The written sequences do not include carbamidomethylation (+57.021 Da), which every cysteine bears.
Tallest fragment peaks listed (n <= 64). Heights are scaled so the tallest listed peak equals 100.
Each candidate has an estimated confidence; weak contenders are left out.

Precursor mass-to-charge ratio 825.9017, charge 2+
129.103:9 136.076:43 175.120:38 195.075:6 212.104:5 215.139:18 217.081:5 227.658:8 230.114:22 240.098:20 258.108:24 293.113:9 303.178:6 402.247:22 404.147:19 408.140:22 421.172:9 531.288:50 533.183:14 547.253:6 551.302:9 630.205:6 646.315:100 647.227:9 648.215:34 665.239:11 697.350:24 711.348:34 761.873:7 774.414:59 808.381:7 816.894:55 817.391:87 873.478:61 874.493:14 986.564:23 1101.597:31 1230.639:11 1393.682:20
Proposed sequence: QEYEDIVKN[Deamidated]EVQR
Confidence in the match: almost certain
Calculated mass: 1649.7897 Da
Error: -0.5 ppm
Backbone bonds with an ion: 12 of 12
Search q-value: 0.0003
Protein's organism: Myxococcus xanthus
Residues whose order the peaks leave open: none
Ions assigned: 175.12 (y1), 303.18 (y2), 402.25 (y3), 531.29 (y4), 646.32 (y5), 774.41 (y6), 873.48 (y7), 986.56 (y8), 1101.60 (y9), 551.30 (y9^2), 1230.64 (y10), 1393.68 (y11), 697.35 (y11^2), 761.87 (y12^2), 258.11 (b2), 421.17 (b3), 665.24 (b5), 240.10 (b2-18), 404.15 (b3-17), 533.18 (b4-17), 647.23 (b5-18), 648.22 (b5-17), 230.11 (a2), 816.89 (precursor-18^2), 817.39 (precursor-17^2), 293.11 (int EY), 408.14 (int YED), 136.08 (Y immonium)

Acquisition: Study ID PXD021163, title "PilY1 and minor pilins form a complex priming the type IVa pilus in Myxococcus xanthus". Sample origin: Myxococcus xanthus DK 1622. Experimental condition: strain: DK1622 derivative. Proteolysis: trypsin. The peptides were measured on Q Exactive.